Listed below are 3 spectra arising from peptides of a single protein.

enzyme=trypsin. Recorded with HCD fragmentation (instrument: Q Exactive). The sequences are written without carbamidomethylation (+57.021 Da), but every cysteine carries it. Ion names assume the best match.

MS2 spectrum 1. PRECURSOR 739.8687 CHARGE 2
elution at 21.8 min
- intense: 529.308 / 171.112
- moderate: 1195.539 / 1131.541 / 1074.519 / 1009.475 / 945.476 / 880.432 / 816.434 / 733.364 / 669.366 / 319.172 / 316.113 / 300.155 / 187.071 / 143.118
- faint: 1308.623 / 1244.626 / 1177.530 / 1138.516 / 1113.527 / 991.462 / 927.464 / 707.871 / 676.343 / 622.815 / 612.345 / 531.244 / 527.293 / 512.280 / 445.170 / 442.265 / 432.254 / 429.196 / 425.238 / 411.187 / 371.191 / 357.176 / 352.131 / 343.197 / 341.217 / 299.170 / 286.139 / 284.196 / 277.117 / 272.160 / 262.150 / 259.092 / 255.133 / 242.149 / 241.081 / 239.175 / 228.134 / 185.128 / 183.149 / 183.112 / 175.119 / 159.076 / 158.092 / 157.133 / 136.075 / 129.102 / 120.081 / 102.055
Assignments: y1 +R (175.119), y2 +S (262.150), y3 +G (319.172), y4 +I (432.254), y5 +P (529.308), y6 +M[Oxidation] (676.343), y7 +G (733.364), y8 +F (880.432), y9 +E (1009.475), y10 +E (1138.516), y11 +G (1195.539), y12 +L (1308.623), b2 +VA (171.112), b3 +L (284.196), b4 +G (341.217), y1-NH3 (158.092), y5-NH3 (512.280), y6-CH4SO (612.345), y7-CH4SO (669.366), y8-CH4SO (816.434), y9-CH4SO (945.476), y9-H2O (991.462), y10-CH4SO (1074.519), y11-CH4SO (1131.541), y11-H2O (1177.530), y12-CH4SO (1244.626), a2 (143.118), parent-CH4SO^2 (707.871), int AL-CO (157.133), int GE-CO (159.076), int AL (185.128), int GE (187.071), int EE-H2O (241.081), int ALG (242.149), int EE (259.092), int EF (277.117), int LGE (300.155), int GEE (316.113), int FGM[Oxidation] (352.131), int ALGE (371.191), int LGEE (429.196), immonium E (102.055), immonium F (120.081)
Putative IDs:
* VALGEEFGM[Oxidation]PIGSR (confidence 99%)

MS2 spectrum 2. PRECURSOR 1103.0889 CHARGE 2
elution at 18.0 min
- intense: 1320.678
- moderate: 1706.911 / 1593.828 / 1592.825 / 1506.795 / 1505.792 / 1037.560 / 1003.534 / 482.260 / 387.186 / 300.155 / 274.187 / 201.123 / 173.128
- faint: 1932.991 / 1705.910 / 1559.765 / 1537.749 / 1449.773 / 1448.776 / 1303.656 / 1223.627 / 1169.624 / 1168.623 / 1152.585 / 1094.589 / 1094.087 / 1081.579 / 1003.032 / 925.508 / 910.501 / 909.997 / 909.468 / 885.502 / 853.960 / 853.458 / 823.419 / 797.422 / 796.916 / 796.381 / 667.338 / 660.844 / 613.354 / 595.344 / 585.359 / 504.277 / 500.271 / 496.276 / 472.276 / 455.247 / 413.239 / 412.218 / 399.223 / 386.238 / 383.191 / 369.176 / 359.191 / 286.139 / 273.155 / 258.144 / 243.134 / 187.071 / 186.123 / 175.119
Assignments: y1 +R (175.119), y2 +V (274.187), y4 +TE (504.277), y5 +Y (667.338), y6 +E (796.381), y7 +I (909.468), y8 +K (1037.560), y9 +D (1152.585), y10 +A (1223.627), y11 +P (1320.678), y11^2 (660.844), y12 +K (1448.776), y13 +G (1505.792), y14 +S (1592.825), y14^2 (796.916), y15 +L (1705.910), y15^2 (853.458), y16^2 +L (909.997), y18^2 +GE (1003.032), b2 +TV (201.123), b3 +G (258.144), b4 +E (387.186), b5 +L (500.271), b6 +L (613.354), b9 +SGK (885.502), b12 +PAD (1168.623), y11-NH3 (1303.656), b4-H2O (369.176), b5-H2O (482.260), b6-H2O (595.344), a2 (173.128), a4 (359.191), a5 (472.276), a6 (585.359), parent-H2O^2 (1094.087), int GK (186.123), int GE (187.071), int EL (243.134), int SGK (273.155), int VGE (286.139), int GEL (300.155), int LSGK (386.238), int VGEL (399.223), int KPAD (412.218), int GELL (413.239), y14^2 M+1 (797.422), y15^2 M+1 (853.960), y16^2 M+1 (910.501), y18^2 M+1 (1003.534), parent-H2O^2 M+1 (1094.589), b12 M+1 (1169.624), y12 M+1 (1449.773), y13 M+1 (1506.795), y14 M+1 (1593.828), y15 M+1 (1706.911)
Putative IDs:
* TVGELLSGKPADKIEYTEVR (confidence 99%)

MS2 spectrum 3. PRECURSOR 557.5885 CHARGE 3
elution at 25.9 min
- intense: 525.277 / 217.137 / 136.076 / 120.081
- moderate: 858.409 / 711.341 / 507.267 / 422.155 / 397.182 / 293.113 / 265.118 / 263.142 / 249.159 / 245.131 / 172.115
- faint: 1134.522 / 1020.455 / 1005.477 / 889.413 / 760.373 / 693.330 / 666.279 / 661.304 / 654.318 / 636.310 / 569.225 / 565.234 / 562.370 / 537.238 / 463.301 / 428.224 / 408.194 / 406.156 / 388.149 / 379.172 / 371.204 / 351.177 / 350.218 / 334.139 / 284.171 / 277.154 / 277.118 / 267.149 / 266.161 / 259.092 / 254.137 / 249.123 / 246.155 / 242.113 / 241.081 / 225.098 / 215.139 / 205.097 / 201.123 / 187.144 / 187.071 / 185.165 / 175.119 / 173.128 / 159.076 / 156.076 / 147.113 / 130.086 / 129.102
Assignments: y1 +K (147.113), y2 +H (284.171), y3 +S (371.204), y4 +G (428.224), y5 +P (525.277), y5^2 (263.142), y6 +E (654.318), y7 +G (711.341), y8 +F (858.409), y9 +F (1005.477), y10 +E (1134.522), b2 +ML (245.131), b3 +Y (408.194), b4 +E (537.238), b5 +E (666.279), y1-H2O (129.102), y1-NH3 (130.086), y2-H2O (266.161), y5-H2O (507.267), y5-H2O^2 (254.137), y6-H2O (636.310), y7-H2O (693.330), a2 (217.137), int GE-CO (159.076), int GE (187.071), int FG (205.097), int SH (225.098), int EE-H2O (241.081), int PGS (242.113), int EF-CO (249.123), int LY-CO (249.159), int EE (259.092), int YE-CO (265.118), int EF (277.118), int LY (277.154), int YE (293.113), int FGE (334.139), int PGSH (379.172), int YEE (422.155), int YEEF (569.225), immonium F (120.081), immonium Y (136.076)
Putative IDs:
* MLYEEFFGEPGSHK (confidence 99%)

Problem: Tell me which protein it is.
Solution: Hydrogenase, Fe-only (Cthe_0342, A3DCA1, Acetivibrio thermocellus).

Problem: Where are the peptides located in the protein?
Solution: VALGEEFGMPIGSR (236-249), TVGELLSGKPADKIEYTEVR (431-450), MLYEEFFGEPGSHK (551-564).

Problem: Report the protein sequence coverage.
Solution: Of 582 residues, they cover 48 (8%).